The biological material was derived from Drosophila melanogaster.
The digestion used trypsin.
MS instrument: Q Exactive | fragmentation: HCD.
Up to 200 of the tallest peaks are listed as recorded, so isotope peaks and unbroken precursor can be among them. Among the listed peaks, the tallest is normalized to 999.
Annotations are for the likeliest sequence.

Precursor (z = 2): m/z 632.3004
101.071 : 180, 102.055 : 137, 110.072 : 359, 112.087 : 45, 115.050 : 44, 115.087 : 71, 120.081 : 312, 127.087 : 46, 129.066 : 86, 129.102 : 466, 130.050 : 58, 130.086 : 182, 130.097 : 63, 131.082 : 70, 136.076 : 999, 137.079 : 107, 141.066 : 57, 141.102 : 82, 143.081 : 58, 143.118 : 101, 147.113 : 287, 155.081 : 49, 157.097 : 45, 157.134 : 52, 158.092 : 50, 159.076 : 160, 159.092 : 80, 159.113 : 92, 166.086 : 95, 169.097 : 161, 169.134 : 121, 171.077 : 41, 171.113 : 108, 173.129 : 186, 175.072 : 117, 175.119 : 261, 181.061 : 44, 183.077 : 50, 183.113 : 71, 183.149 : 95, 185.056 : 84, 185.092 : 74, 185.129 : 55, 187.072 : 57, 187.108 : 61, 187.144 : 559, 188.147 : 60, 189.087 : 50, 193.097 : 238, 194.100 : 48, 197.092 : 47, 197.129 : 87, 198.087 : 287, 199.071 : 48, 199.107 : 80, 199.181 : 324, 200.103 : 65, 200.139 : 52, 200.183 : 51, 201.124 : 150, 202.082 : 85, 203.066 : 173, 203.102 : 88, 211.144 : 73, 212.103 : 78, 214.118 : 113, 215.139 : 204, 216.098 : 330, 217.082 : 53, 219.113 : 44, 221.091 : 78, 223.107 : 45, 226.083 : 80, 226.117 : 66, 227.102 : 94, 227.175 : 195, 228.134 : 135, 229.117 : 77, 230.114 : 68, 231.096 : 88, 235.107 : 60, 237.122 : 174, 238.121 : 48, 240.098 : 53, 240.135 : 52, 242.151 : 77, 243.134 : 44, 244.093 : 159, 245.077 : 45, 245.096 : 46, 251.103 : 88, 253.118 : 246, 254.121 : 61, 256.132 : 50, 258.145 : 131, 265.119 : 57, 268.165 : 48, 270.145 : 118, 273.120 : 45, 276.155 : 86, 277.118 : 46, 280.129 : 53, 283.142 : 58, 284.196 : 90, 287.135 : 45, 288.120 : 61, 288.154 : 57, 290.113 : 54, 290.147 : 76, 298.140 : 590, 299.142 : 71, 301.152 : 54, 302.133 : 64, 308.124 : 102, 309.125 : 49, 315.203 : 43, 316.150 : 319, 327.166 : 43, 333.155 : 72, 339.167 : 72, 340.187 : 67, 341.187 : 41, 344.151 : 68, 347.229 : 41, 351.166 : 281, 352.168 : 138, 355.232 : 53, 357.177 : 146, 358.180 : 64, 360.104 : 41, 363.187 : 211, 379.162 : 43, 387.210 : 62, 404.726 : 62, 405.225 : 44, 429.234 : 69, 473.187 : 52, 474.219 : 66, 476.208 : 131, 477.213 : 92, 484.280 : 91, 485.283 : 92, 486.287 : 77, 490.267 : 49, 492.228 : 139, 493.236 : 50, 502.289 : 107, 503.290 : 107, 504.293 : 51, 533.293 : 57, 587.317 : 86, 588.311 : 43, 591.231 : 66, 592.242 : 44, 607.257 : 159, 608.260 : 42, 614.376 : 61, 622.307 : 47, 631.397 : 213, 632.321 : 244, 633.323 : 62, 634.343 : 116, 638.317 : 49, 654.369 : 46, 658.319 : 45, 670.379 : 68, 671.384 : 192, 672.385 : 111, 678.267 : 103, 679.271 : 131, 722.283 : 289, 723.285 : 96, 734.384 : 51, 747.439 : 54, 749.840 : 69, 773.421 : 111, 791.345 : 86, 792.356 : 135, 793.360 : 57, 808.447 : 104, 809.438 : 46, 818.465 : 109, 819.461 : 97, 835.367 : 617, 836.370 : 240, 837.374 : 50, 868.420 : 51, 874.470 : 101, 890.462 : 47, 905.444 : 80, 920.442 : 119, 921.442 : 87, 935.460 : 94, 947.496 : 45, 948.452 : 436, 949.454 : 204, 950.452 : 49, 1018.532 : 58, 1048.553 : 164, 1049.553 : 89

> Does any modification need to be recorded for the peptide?
No, nothing to report.

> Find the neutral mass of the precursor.
In daltons, 1262.586, from (m/z − 1.00728) × 2.

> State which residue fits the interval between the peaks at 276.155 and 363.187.
gap=87.032; residue=serine (S); residue mass=87.032

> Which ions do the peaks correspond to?
y1 147.113
y2 276.155
y3 363.187
y4 492.228
y5 607.257
y6 722.283
y7 835.367
y8 948.452
b2 203.066
b3 316.150
b4 429.234
y1-H2O 129.102
y1-NH3 130.086
y2-H2O 258.145
y4-H2O 474.219
b2-H2O 185.056
b3-H2O 298.140
a2 175.072
a3 288.154
internal DDE 360.104
internal LDDE 473.187
imm. E 102.055
b3-H2O M+1 299.142
y4 M+1 493.236
y5 M+1 608.260
y6 M+1 723.285
y7 M+1 836.370
y7 M+2 837.374
y8 M+1 949.454
y8 M+2 950.452

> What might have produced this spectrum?
DSIILDDESEK
ID confidence: high, 99%

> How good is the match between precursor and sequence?
The error is -1.2 ppm, given a calculated m/z of 632.3012.

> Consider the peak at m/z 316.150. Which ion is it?
m/z 316.150 is identified as b3, representing the first 3 residues (DSI), charge 1+.

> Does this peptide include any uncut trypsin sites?
No.

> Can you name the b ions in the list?
b2, b3 and b4.